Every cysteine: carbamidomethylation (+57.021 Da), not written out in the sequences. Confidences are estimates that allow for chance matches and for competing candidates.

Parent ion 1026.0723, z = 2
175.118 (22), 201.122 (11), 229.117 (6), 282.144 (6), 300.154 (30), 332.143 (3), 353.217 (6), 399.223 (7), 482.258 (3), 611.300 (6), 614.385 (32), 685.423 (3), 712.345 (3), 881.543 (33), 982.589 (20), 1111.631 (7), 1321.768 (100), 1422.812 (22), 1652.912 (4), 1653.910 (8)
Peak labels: 614.385 -> y6; 685.423 -> y7 +A; 881.543 -> y9 +PV; 982.589 -> y10 +T; 1111.631 -> y11 +E; 1321.768 -> y13 +PI; 1422.812 -> y14 +T; 1652.912 -> y16 +TE; 229.117 -> b2 +EV; 300.154 -> b3 +A; 399.223 -> b4 +V; 282.144 -> b3-H2O; 482.258 -> b5-H2O; 611.300 -> b6-H2O; 712.345 -> b7-H2O; 201.122 -> a2; 332.143 -> internal TET
Match: EVAVTETPIETPVAPTVGLK, 99%
Modified residues: none | Elemental formula: C92H155N21O31 | Monoisotopic mass: 2050.1198 Da | Explained intensity: 89% | Order not fixed by the main ion series: E1-V2, T5-E6, P8-I9, P12-V13, P15-K20

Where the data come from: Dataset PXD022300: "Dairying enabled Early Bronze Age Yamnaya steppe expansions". Sample conditions: organism: Homo sapiens; material: dental calculus (ancient). Proteins were subjected to digestion with trypsin. Spectrometer: Q Exactive HF.